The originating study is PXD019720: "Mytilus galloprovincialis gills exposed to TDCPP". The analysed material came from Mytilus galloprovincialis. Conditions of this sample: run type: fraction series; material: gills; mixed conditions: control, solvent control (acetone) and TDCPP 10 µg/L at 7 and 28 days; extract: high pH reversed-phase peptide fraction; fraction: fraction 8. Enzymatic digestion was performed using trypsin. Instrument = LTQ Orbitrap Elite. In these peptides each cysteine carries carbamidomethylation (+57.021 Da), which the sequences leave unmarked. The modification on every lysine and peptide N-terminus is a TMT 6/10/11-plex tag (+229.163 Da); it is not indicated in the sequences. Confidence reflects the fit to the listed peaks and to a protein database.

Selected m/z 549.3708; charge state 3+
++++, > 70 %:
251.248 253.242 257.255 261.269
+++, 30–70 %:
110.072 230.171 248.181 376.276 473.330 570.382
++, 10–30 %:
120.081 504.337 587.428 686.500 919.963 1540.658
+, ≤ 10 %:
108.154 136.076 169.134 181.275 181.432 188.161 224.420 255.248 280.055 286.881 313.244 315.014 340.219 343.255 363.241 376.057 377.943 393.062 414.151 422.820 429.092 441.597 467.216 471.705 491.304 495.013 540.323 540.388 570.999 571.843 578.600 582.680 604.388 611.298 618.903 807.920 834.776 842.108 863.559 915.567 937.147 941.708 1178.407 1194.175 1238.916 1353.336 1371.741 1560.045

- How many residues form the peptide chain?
  9 residues.

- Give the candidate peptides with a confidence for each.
  KVPPPVPPK (0.99)

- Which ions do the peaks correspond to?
  whole tag (230.171), y(1) (376.276), y(2) (473.330), y(3) (570.382), b(1) (587.428), b(2) (686.500), y(6) (863.559)